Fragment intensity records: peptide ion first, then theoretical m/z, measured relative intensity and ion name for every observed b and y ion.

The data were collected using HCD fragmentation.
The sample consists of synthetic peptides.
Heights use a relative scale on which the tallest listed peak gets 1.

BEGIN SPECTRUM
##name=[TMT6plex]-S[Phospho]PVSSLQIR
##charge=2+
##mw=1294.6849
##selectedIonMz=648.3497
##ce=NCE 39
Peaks
(175.119 0.560) (y1)
(288.203 0.100) (y2)
(397.169 0.550) (b1)
(416.262 0.040) (y3)
(450.269 0.020) (y8++)
(529.346 0.040) (y4)
(616.378 0.140) (y5)
(703.410 0.310) (y6)
(767.354 0.020) (b5)
(802.478 0.140) (y7)
(899.531 1.000) (y8)
(1008.496 0.040) (b7)
END SPECTRUM

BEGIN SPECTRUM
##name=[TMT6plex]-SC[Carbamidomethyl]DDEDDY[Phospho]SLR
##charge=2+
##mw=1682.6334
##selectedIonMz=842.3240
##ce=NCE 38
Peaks
(175.119 1.000) (y1)
(288.203 0.170) (y2)
(317.202 0.290) (b1)
(375.235 0.130) (y3)
(477.233 0.140) (b2)
(592.260 0.620) (b3)
(618.265 0.850) (y4)
(707.287 0.760) (b4)
(733.292 0.640) (y5)
(836.329 0.220) (b5)
(848.319 0.160) (y6)
(951.356 0.440) (b6)
(977.361 0.240) (y7)
(1066.383 0.740) (b7)
(1092.388 0.310) (y8)
(1207.415 0.070) (y9)
(1309.413 0.070) (b8)
(1367.446 0.070) (y10)
(1396.445 0.090) (b9)
END SPECTRUM

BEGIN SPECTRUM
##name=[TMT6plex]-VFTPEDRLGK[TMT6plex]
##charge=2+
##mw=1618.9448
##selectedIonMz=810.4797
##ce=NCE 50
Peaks
(329.239 1.000) (b1)
(376.276 0.210) (y1)
(433.297 0.340) (y2)
(476.307 0.570) (b2)
(546.381 0.190) (y3)
(577.355 0.230) (b3)
(702.482 0.270) (y4)
(817.509 0.080) (y5)
(918.477 0.070) (b6)
(1043.605 0.100) (y7)
END SPECTRUM

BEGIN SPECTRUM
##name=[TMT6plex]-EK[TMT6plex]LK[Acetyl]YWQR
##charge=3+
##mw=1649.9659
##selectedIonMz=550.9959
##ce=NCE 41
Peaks
(175.119 0.820) (y1)
(303.178 0.070) (y2)
(358.739 0.160) (b2++)
(359.213 0.210) (b1)
(415.281 0.180) (b3++)
(489.257 0.140) (y3)
(500.334 1.000) (b4++)
(581.865 0.450) (b5++)
(646.887 0.110) (y7++)
(652.320 0.210) (y4)
(674.905 0.070) (b6++)
(716.471 0.040) (b2)
(738.934 0.100) (b7++)
(822.426 0.130) (y5)
(829.555 0.040) (b3)
(935.510 0.110) (y6)
(999.660 0.030) (b4)
(1162.724 0.020) (b5)
END SPECTRUM

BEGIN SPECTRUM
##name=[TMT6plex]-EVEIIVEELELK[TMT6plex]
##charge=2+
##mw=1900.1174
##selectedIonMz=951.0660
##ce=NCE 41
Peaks
(359.213 0.540) (b1)
(376.276 0.340) (y1)
(458.281 0.250) (b2)
(489.360 0.250) (y2)
(587.324 1.000) (b3)
(618.402 0.120) (y3)
(700.408 0.600) (b4)
(731.486 0.110) (y4)
(813.492 0.410) (b5)
(860.529 0.070) (y5)
(912.560 0.150) (b6)
(989.572 0.080) (y6)
(1041.603 0.120) (b7)
(1088.640 0.090) (y7)
(1170.646 0.110) (b8)
(1201.724 0.060) (y8)
(1283.730 0.030) (b9)
(1314.808 0.020) (y9)
(1412.772 0.020) (b10)
(1443.851 0.010) (y10)
(1542.919 0.010) (y11)
END SPECTRUM